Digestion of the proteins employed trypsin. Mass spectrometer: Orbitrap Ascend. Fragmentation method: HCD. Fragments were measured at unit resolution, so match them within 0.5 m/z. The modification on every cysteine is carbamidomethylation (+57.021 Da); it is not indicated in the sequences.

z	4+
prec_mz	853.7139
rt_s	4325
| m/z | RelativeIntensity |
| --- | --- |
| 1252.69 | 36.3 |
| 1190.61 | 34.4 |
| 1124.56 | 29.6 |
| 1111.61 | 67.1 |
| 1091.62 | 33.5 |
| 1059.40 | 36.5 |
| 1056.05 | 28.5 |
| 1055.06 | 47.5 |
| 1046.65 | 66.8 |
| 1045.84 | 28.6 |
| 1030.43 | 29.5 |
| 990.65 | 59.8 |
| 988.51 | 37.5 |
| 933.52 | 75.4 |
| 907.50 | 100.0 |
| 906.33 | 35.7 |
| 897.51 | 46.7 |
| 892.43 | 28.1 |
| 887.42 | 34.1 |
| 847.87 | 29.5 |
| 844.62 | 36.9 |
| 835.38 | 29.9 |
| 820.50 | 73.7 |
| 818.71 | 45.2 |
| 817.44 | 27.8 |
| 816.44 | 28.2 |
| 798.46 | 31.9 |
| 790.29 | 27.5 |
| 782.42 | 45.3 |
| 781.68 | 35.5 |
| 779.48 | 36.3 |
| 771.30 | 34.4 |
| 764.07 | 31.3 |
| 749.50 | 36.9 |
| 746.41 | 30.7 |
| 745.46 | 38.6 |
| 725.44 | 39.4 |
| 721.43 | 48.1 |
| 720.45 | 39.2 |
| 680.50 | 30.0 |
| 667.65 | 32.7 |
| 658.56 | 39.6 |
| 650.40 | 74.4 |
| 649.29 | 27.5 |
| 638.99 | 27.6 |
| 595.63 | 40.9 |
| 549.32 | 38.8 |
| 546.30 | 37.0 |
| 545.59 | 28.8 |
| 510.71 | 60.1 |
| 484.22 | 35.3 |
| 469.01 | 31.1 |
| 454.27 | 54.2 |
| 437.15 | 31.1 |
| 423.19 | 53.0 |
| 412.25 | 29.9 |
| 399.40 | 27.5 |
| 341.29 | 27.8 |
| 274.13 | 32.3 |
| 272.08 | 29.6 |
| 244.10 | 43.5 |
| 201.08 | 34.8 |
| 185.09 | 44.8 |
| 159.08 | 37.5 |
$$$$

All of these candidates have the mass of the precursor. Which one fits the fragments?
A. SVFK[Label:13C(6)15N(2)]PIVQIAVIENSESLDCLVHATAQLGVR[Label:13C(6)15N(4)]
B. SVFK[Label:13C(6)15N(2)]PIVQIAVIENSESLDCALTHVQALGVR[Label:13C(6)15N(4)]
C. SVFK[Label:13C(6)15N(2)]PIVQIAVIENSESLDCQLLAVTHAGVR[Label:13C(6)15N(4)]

Answer: C (SVFK[Label:13C(6)15N(2)]PIVQIAVIENSESLDCQLLAVTHAGVR[Label:13C(6)15N(4)]). b and y ions that find a matching peak: 23 for A, 24 for B and 30 for C.

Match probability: 0.99
Labelled peaks: 907.50 b8; 933.52 y9; 650.40 y6; 820.50 y8; 1111.61 y20^2; 1046.65 y10; 990.65 y18^2; 454.27 b8^2; 1055.06 y19^2; 185.09 y1; 549.32 y5; 159.08 a2; 546.30 b10^2; 749.50 y7; 779.48 b7; 1091.62 b10; 680.50 b6; 412.25 y4; 816.44 y15-18^2; 341.29 y3